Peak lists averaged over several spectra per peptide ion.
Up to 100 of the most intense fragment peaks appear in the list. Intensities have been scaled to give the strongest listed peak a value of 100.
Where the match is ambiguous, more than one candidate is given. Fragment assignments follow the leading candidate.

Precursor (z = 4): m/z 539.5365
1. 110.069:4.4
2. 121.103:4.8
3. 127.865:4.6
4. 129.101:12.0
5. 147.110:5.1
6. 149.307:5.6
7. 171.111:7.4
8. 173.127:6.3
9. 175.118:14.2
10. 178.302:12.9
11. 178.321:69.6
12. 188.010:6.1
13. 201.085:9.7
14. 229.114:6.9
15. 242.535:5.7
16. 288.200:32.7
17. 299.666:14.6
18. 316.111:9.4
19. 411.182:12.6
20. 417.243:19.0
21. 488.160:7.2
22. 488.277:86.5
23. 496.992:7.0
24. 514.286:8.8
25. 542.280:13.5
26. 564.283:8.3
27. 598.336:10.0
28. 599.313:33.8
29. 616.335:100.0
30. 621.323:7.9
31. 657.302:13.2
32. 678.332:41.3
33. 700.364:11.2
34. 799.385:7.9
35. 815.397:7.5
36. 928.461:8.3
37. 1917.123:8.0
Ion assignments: b2+ 171.111, y1+ 175.118, int(AE) 201.085, int(LD) 229.114, y2+ 288.200, y5-H2O++ 299.666, int(GEE) 316.111, b4-H2O+ 411.182, y3+ 417.243, y4+ 488.277, a5+ 514.286, b5+ 542.280, b11++ 564.283, y5-H2O+ 598.336, y5-NH3+ 599.313, y5+ 616.335, b6+ 657.302, b13++ 678.332, b8+ 799.385
Peptide call: LGEELDAAKAELDALQAEIR, 99%
Mods: none; Molecular formula: C92H155N25O34; Calculated monoisotopic mass: 2154.1168 Da; Explained intensity: 70%; Backbone bonds with an ion: 11 of 19; Organism: Escherichia coli

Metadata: This one is from Escherichia coli. Fragmented using HCD.